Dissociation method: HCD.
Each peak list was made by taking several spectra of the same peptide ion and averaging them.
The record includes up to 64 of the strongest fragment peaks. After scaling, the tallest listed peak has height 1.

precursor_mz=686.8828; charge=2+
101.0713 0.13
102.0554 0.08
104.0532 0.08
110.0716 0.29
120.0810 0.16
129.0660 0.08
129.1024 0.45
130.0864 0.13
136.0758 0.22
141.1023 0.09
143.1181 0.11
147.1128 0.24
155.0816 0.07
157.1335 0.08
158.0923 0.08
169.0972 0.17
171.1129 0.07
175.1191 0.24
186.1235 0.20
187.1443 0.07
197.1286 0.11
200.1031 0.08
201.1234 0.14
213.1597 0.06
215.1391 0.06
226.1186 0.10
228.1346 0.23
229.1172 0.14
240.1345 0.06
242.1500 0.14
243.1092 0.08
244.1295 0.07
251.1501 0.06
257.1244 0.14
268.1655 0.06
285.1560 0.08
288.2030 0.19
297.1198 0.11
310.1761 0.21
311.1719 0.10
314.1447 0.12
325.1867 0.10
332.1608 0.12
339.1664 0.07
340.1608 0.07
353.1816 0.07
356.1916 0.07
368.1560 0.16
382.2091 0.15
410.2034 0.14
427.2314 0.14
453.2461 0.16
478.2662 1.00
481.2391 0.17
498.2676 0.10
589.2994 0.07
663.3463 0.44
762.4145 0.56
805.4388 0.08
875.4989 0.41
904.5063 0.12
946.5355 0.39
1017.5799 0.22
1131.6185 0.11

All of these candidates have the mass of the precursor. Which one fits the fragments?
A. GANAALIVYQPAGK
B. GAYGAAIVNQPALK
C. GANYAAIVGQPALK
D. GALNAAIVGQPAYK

Best fit: D
Matched b and y ions by option: 8 for A, 2 for B, 3 for C and 14 for D.

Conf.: very high
Ion assignments:
101.0713 a2
129.0660 b2
129.1024 y1-H2O
130.0864 y1-NH3
136.0758 immonium Y
141.1023 int PA-CO
147.1128 y1
169.0972 int PA
213.1597 int IV
226.1186 int QP
228.1346 int LN
242.1500 b3
257.1244 int NAA
285.1560 int VGQ
310.1761 y2
332.1608 int PAY
339.1664 b4-NH3
356.1916 b4
382.2091 int VGQP
410.2034 b5-NH3
427.2314 b5
478.2662 y4
481.2391 b6-NH3
498.2676 b6
589.2994 y5-NH3
663.3463 y6
762.4145 y7
875.4989 y8
946.5355 y9
1017.5799 y10
1131.6185 y11